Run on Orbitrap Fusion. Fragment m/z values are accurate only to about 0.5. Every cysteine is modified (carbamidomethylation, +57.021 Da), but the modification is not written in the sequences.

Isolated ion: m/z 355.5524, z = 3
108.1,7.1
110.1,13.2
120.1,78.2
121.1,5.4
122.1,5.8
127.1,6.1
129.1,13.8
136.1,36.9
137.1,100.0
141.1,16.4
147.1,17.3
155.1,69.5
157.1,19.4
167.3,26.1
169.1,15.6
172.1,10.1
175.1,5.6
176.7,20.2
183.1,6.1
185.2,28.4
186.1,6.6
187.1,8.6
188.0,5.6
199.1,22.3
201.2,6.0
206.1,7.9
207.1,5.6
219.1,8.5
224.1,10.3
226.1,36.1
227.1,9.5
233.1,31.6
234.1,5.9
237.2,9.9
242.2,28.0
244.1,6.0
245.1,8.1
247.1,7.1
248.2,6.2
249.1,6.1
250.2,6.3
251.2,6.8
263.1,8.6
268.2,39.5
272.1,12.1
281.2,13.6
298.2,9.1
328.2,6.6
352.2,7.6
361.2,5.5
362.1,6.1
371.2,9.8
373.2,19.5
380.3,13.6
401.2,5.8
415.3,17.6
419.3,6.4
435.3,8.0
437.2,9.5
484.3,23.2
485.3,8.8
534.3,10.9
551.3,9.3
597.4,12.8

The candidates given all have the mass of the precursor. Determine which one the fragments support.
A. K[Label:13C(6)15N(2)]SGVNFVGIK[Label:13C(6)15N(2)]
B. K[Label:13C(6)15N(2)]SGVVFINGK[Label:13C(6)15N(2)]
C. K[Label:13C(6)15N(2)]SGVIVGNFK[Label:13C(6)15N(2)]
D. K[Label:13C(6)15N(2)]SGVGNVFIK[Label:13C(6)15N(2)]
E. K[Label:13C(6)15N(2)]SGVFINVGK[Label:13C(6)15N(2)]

Candidate D: K[Label:13C(6)15N(2)]SGVGNVFIK[Label:13C(6)15N(2)].

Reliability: 99%
Marked peaks: imm(F) at 120.1 | y1-18 at 137.1 | b3^2 at 141.1 | y1 at 155.1 | b2-18 at 206.1 | b5^2 at 219.1 | b2 at 224.1 | y2-18 at 250.2 | y2-17 at 251.2 | b3-18 at 263.1 | y2 at 268.2 | b3 at 281.2 | a4 at 352.2 | b4 at 380.3 | y3 at 415.3 | b5-18 at 419.3 | b5 at 437.2 | b6 at 551.3